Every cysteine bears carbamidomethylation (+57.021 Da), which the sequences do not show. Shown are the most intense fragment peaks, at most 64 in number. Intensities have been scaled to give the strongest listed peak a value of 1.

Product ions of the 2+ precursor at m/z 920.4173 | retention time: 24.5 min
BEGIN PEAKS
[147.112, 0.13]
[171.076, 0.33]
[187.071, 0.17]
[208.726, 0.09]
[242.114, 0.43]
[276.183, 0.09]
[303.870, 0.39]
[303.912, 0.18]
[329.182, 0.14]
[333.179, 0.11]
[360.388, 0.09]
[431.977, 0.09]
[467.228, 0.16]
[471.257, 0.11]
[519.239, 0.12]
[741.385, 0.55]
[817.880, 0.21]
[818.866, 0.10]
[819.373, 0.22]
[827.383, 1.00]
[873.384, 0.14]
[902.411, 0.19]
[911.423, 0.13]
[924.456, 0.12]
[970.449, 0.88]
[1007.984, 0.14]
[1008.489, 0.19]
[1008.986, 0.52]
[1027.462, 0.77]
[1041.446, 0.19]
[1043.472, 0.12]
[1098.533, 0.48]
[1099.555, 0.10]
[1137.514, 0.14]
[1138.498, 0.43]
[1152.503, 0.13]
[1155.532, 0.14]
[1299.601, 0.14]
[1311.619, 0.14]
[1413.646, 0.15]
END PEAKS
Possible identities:
1. GEP[Oxidation]GATGVQGPP[Oxidation]GP[Oxidation]AGEEGK: 0.25
2. GEP[Oxidation]GATGVQGP[Oxidation]P[Oxidation]GPAGEEGK: 0.10
Observed mass: 1838.820 Da
Peak assignments (best match): 147.112 is y1, 333.179 is y3, 519.239 is y5, 873.384 is y9, 970.449 is y10, 1027.462 is y11, 1155.532 is y12, 1311.619 is y14, 827.383 is y18 2+, 187.071 is b2, 1137.514 is b13, 1138.498 is y12-NH3, 818.866 is y18-NH3 2+, 911.423 is prec-H2O 2+, 171.076 is int. P[Oxidation]G, 242.114 is int. P[Oxidation]GA, 329.182 is int. ATGV

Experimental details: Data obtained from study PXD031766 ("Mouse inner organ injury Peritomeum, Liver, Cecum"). Derived from Mus musculus. Recorded for this sample: strain: C57BL/6J; genotype: wild type; material: peritoneum; site: distant wound; treatment: surface matrix labeling with NHS-biotin and distant injury; time: 24 hours post injury; extract: streptavidin pulldown of biotin-labeled matrix. The protease used was trypsin. The spectra come from Q Exactive HF, and fragmentation was by HCD.